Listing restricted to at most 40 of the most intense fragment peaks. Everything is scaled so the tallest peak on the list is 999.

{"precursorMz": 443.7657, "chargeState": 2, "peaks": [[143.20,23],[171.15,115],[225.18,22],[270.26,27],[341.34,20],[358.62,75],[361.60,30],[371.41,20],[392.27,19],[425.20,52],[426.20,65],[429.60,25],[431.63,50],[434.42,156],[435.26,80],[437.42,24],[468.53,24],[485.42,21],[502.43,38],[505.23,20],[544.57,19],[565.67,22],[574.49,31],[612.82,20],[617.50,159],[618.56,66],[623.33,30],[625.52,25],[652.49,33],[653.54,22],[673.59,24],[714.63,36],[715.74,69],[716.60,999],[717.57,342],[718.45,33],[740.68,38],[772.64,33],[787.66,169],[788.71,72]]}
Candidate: VAVDELLK, probability 95%
Modified residues: none
Molecular formula: C40H71N9O13
Theoretical neutral mass: 885.5171 Da
Bond coverage: 5 of 7
Protein match: J domain-containing protein (SELMODRAFT_446768, D8SU60)
Position in protein: 331-338
Observed mass: 885.517 Da
Residues the ladder does not order: E5-L7
Interpreted peaks:
143.20 a2
171.15 b2
270.26 b3
434.42 prec-18^2
485.42 y4-17
502.43 y4
617.50 y5
618.56 y5 13C
716.60 y6
717.57 y6 13C
740.68 b7
787.66 y7
788.71 y7 13C

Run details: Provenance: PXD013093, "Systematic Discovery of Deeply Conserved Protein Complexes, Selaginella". Derived from Selaginella moellendorffii. Recorded for this sample: run type: fraction series; material: green tissue; extract: native protein extract, size exclusion chromatography; fraction: SEC fraction 04. Digested with trypsin. Instrument used: Orbitrap Fusion Lumos. Fragment tolerance: 0.5 m/z.